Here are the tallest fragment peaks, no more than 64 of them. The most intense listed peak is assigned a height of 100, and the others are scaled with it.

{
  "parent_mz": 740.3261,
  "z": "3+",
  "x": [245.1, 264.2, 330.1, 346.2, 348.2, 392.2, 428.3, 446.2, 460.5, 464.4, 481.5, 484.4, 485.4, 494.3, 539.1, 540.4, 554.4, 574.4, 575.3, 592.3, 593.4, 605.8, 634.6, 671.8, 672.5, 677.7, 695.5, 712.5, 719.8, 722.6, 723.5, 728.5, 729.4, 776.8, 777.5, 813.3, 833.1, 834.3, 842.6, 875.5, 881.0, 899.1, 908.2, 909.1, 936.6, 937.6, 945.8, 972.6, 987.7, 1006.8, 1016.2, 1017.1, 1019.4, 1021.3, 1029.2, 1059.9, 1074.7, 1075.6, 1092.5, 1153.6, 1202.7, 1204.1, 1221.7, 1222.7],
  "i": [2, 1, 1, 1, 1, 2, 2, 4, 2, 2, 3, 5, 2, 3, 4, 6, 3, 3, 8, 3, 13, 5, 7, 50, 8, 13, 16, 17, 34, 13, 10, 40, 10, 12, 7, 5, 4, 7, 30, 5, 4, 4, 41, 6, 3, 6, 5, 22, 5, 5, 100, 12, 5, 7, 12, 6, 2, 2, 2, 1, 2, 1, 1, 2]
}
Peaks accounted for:
y4 484.4
y8²⁺ 481.5
y9²⁺ 539.1
y14²⁺ 908.2
y15²⁺ 972.6
y16²⁺ 1016.2
y16³⁺ 677.7
b12²⁺ 722.6
y16-H2O³⁺ 671.8
What it could be:
1. TSSEM(+15.99)M(+15.99)EWEDGKEYPVIR	very likely, 95%
Elemental formula: C94H143N23O35S2
Calculated monoisotopic mass: 2217.9558 Da
Share of listed intensity explained: 40%
Cleavages seen: 7 of 17
Species: Staphylococcus aureus

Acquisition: Sample organism: Staphylococcus aureus subsp. aureus str. Newman. Sample conditions: strain: Newman; material: cells; medium: chemically defined medium without methionine; treatment: methionine addition after methionine deprivation; dose: 10 mM methionine. Proteolytic enzyme: trypsin. MS2 resolution: low (0.5 m/z tolerance).